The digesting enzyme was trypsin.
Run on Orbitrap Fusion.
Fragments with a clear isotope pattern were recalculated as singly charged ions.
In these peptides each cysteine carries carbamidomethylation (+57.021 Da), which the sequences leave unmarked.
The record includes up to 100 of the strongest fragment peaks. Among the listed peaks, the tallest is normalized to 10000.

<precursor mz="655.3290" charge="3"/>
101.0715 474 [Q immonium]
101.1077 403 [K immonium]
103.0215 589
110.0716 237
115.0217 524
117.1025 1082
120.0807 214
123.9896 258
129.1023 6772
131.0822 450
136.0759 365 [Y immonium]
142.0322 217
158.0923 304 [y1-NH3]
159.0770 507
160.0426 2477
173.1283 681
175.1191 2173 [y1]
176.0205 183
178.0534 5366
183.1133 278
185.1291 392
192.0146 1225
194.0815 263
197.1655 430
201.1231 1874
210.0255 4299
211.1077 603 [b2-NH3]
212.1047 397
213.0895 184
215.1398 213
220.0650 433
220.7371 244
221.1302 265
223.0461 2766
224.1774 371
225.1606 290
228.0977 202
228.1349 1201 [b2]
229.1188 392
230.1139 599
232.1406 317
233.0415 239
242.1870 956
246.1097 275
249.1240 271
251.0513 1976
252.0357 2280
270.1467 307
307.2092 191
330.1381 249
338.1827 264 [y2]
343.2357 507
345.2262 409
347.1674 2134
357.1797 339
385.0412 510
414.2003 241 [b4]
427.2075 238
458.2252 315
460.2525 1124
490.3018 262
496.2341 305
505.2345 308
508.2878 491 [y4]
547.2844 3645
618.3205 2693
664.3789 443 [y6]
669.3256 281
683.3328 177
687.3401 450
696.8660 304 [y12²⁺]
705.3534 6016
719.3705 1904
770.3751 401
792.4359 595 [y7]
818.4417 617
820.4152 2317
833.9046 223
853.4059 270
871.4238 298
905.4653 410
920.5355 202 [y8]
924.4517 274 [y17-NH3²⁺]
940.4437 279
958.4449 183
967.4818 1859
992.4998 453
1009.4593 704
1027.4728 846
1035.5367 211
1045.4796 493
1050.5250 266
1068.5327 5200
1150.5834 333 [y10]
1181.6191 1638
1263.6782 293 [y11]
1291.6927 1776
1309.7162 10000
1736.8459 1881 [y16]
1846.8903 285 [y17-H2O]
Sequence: VQADSAELDDKQGVAVYR
Certainty: 90%
Mods: none | Calculated mass: 1962.9647 Da | Precursor mass error: +0.2 ppm | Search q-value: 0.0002 | Order not fixed by the main ion series: V1-Q2, A3-D4, S5-A6, G13-V14, A15-V16